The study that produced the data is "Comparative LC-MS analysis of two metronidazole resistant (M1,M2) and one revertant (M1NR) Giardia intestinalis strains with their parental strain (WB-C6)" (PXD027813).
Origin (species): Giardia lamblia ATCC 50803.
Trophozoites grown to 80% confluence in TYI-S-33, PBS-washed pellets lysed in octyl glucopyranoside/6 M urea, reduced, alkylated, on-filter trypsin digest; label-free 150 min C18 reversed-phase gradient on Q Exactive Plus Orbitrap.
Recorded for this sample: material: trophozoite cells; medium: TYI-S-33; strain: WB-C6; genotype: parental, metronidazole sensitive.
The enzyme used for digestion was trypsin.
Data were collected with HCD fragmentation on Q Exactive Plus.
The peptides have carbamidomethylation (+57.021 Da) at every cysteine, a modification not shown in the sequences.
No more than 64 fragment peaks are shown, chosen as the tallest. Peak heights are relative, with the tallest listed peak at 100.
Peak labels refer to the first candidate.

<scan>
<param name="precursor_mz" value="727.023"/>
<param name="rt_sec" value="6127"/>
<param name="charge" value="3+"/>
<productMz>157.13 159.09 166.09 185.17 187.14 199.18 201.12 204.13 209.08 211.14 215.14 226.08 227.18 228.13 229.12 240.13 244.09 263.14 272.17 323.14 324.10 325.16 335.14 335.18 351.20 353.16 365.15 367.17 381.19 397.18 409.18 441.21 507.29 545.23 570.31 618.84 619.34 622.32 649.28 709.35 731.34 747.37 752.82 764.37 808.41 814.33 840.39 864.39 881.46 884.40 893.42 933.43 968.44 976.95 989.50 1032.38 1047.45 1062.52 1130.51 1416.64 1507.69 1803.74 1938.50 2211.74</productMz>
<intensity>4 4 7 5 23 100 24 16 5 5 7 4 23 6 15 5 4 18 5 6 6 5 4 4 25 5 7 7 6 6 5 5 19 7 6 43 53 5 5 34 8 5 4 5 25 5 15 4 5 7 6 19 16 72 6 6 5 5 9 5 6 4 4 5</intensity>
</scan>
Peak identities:
204.13	y2 +GK
351.20	y3 +F
507.29	y5 +GV
622.32	y6 +D
709.35	y7 +S
808.41	y8 +V
1507.69	y14
840.39	y16^2 +TA
933.43	y18^2 +GE
976.95	y19^2 +S
227.18	b2 +LI
1130.51	b11
968.44	y19-NH3^2
199.18	a2
201.12	int. IS
Sequences that fit:
1. LISGETASSFDQLVSDGVFGK plus a sodium ion in place of a proton (+21.982 Da), site not determined, probability 90%
Source protein: Nucleolar protein 56 (GL50803_0010577, A8BK61)
Protein positions: 220-240
Protein's organism: Giardia intestinalis
Measured neutral mass: 2178.047 Da